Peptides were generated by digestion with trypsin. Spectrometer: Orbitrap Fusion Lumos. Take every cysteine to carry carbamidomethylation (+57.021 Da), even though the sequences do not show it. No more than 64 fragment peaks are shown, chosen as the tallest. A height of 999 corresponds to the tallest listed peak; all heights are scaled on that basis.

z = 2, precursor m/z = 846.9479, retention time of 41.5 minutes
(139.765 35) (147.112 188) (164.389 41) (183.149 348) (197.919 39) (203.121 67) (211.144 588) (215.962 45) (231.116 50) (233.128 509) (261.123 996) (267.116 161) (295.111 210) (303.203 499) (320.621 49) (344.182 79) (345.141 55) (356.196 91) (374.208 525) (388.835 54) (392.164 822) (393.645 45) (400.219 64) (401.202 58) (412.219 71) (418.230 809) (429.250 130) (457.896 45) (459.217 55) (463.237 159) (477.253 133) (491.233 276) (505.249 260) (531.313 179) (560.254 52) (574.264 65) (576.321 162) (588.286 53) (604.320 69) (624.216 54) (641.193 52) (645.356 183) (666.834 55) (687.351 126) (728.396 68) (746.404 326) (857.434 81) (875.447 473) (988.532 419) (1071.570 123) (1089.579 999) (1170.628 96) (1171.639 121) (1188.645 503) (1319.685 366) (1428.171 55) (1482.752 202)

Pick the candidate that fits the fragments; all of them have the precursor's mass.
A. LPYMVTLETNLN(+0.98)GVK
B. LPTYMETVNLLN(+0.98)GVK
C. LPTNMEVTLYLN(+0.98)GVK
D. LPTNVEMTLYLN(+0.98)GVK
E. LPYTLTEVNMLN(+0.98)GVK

Which one? A, LPYMVTLETNLN(+0.98)GVK. Matched b and y ion counts: 16 for A, 7 for B, 6 for C, 6 for D and 8 for E.

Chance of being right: 99%
Fragment ions:
147.112 → y1
183.149 → a2
203.121 → int. MV-CO
211.144 → b2
231.116 → int. MV
233.128 → int. PY-CO
261.123 → int. PY
267.116 → int. YM-CO
295.111 → int. YM
303.203 → y3
344.182 → int. TLE
345.141 → int. ETN
356.196 → b3-H2O
374.208 → b3
392.164 → int. PYM
400.219 → y4-H2O
401.202 → y4-NH3
418.230 → y4
477.253 → a4
491.233 → int. PYMV
505.249 → b4
531.313 → y5
576.321 → a5
604.320 → b5
645.356 → y6
687.351 → b6-H2O
728.396 → y7-H2O
746.404 → y7
857.434 → y8-H2O
875.447 → y8
988.532 → y9
1071.570 → y10-H2O
1089.579 → y10
1170.628 → y11-H2O
1171.639 → y11-H2O M+1
1188.645 → y11
1319.685 → y12
1482.752 → y13